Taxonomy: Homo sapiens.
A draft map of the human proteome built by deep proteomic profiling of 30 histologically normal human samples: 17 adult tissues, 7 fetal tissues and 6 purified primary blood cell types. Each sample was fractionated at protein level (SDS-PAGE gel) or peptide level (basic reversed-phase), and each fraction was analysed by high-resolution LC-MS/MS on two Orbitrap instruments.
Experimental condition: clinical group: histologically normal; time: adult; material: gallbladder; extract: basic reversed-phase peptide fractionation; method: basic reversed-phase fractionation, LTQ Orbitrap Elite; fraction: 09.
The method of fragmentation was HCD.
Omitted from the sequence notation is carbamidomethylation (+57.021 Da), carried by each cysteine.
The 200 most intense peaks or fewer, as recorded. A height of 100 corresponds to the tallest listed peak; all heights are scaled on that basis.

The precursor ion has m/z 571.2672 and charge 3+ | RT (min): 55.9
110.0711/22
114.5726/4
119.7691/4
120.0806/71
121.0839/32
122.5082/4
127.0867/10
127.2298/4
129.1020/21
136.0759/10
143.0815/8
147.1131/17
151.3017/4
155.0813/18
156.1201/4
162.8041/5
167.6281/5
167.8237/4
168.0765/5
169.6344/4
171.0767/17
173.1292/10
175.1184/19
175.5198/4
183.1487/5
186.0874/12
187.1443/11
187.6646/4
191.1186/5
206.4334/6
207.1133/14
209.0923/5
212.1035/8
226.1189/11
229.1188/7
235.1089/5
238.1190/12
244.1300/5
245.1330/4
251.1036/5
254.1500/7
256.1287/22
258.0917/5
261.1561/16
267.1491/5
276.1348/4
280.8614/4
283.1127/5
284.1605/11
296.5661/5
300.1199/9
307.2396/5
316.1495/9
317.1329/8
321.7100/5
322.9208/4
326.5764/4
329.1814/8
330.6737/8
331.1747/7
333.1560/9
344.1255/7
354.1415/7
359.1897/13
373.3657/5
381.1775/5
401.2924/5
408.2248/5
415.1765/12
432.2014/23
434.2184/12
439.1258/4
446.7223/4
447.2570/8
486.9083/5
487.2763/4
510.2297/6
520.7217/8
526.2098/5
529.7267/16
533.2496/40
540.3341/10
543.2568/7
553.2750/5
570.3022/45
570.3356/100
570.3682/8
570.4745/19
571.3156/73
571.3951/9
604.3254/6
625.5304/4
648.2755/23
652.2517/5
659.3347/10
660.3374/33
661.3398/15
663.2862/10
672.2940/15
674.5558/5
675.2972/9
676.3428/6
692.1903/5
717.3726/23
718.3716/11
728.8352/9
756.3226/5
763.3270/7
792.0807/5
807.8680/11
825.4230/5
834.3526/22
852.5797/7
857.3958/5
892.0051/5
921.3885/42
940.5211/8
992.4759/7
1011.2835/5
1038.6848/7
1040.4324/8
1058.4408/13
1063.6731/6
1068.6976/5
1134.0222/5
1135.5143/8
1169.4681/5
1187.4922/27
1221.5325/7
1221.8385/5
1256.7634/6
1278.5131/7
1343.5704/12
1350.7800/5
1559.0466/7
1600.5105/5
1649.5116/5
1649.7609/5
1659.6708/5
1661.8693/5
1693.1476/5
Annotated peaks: {"921.3885": "y7", "533.2496": "y4", "1187.4922": "y9", "432.2014": "y3", "648.2755": "y5", "834.3526": "y6", "110.0711": "immonium H", "256.1287": "b3", "175.1184": "y1", "155.0813": "b2", "529.7267": "y8++", "672.2940": "y11++", "1058.4408": "y8", "238.1190": "b3-H2O", "415.1765": "y3-NH3", "1343.5704": "y11", "807.8680": "y14++", "663.2862": "y11-H2O++", "127.0867": "a2", "728.8352": "y12++", "520.7217": "y8-H2O++", "1040.4324": "y8-H2O", "329.1814": "int GTLG", "354.1415": "int EHS", "1169.4681": "y9-H2O", "168.0765": "y2++", "408.2248": "b5-H2O"}
Best match: PGTLGVEHSWDTPCR
Conf.: 99%
Mods: only the fixed ones | Chemical formula: C73H110N22O24S | Error: +0.8 ppm | Share of listed intensity explained: 28% | Source protein: Olfactomedin-like protein 1 (OLFML1, Q6UWY5) | Location: 299-313 | Species: Homo sapiens